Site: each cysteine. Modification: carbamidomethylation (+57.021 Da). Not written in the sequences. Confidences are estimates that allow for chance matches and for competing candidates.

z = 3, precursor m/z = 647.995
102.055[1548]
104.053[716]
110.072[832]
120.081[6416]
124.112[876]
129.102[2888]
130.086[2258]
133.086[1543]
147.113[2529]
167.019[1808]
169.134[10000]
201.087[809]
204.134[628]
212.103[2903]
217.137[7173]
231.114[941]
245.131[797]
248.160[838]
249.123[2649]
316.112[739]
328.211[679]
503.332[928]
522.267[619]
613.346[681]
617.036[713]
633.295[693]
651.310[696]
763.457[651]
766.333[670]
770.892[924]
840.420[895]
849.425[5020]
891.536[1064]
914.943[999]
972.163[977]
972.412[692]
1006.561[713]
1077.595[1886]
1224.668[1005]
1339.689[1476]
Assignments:
  147.113 y1
  248.160 y2
  503.332 y4
  891.536 y7
  1006.561 y8
  1077.595 y9
  1224.668 y10
  1339.689 y11
  849.425 y15^2
  914.943 y16^2
  245.131 b2
  129.102 y1-H2O
  130.086 y1-NH3
  840.420 y15-H2O^2
  217.137 a2
  201.087 internal AE
  316.112 internal AED
  102.055 imm(E)
  104.053 imm(M)
  120.081 imm(F)
Putative peptide: LMGTAEDFADQFLRVTK, 0.99
PTMs: none | Chemical formula: C86H136N22O27S | Share of listed intensity explained: 57% | Cleavages seen: 10 of 16 | Precursor neutral mass: 1940.963 Da

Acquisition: Derived from Homo sapiens. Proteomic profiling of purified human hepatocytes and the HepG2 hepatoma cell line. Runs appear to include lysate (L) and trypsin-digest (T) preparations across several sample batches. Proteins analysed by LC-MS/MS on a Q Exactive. Experimental condition: method: Q Exactive, LC-MS/MS. For these spectra the fragmentation method was HCD.